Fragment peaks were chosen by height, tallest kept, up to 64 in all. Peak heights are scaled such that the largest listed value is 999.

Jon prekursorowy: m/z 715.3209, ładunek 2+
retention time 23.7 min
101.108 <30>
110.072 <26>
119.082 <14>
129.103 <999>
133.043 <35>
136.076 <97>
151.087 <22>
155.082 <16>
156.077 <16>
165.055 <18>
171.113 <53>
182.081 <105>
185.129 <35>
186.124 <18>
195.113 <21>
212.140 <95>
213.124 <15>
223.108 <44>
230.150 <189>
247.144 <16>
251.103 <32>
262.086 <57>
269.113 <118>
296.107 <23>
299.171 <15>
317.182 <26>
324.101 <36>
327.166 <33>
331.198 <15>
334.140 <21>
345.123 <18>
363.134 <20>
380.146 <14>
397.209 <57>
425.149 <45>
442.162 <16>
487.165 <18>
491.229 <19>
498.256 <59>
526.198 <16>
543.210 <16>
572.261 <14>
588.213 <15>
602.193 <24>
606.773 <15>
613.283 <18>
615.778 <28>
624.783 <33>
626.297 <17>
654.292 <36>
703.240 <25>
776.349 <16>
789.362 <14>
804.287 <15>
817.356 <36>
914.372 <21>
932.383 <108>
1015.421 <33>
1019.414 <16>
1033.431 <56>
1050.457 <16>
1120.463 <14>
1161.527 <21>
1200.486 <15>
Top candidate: KTTC(cam)YYDTKSY (very high)
Chemical formula: C63H92N14O22S
Precursor error: +2.9 ppm
Peak annotations:
y1: 182.081
y2: 269.113
y3: 397.209
y4: 498.256
y5: 613.283
y6: 776.349
y9: 1200.486
b2: 230.150
b3: 331.198
b4: 491.229
b5: 654.292
b6: 817.356
b7: 932.383
b8: 1033.431
b9: 1161.527
b10^2: 624.783
y2-18: 251.103
b2-18: 212.140
b2-17: 213.124
b7-18: 914.372
b8-18: 1015.421
b9-18^2: 572.261
b10-18^2: 615.778
a1: 101.108
a5: 626.297
a6: 789.362
internal TC(cam): 262.086
internal C(cam)Y-28: 296.107
internal TKS-18: 299.171
internal TKS: 317.182
internal C(cam)Y: 324.101
internal TTC(cam)-18: 345.123
internal TTC(cam): 363.134
internal YDT: 380.146
internal TC(cam)Y: 425.149
internal YYD: 442.162
internal C(cam)YY: 487.165
internal TTC(cam)Y: 526.198
internal YYDT: 543.210
internal TC(cam)YY: 588.213
internal C(cam)YYD: 602.193
immonium C(cam): 133.043
immonium Y: 136.076

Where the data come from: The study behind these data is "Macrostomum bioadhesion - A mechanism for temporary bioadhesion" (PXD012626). Taxon: Macrostomum lignano. Conditions of this sample: strain: DV1; material: tail tissue; extract: deglycosylated. The peptides come from proteins digested with Lys-N. Acquisition details: instrument Q Exactive, fragmentation HCD.